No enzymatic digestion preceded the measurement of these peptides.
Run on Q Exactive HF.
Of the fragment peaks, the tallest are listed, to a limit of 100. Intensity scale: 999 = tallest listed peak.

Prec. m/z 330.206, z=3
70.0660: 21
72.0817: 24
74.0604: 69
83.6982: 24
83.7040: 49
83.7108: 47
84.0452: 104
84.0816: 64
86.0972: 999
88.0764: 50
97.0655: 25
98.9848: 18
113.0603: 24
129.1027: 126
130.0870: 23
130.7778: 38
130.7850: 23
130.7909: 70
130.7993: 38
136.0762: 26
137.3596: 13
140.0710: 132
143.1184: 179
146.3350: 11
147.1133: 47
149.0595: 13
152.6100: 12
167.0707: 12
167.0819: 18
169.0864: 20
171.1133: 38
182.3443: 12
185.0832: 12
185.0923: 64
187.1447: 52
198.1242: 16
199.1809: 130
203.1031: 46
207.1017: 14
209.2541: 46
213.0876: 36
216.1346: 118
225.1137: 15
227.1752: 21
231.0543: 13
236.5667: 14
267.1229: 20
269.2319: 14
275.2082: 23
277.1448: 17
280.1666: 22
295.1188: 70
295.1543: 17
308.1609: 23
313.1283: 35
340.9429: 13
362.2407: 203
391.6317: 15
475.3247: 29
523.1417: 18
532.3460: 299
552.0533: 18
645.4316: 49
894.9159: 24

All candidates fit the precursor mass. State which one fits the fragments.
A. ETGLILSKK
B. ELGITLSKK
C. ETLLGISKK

Choice C (ETLLGISKK).

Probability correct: 0.99
Peak assignments:
m/z 86.0972: imm. L/I
m/z 532.3460: y5
m/z 362.2407: y3
m/z 143.1184: int LG-CO
m/z 199.1809: int LL-CO
m/z 129.1027: y1-H2O
m/z 216.1346: int SK
m/z 84.0452: imm. E-H2O
m/z 74.0604: y1(2+)
m/z 84.0816: imm. K-NH3
m/z 645.4316: y6
m/z 147.1133: y1
m/z 203.1031: a2
m/z 171.1133: int LG
m/z 213.0876: b2-H2O
m/z 475.3247: y4
m/z 130.0870: y1-NH3
m/z 275.2082: y2
m/z 227.1752: int LL
m/z 198.1242: int SK-H2O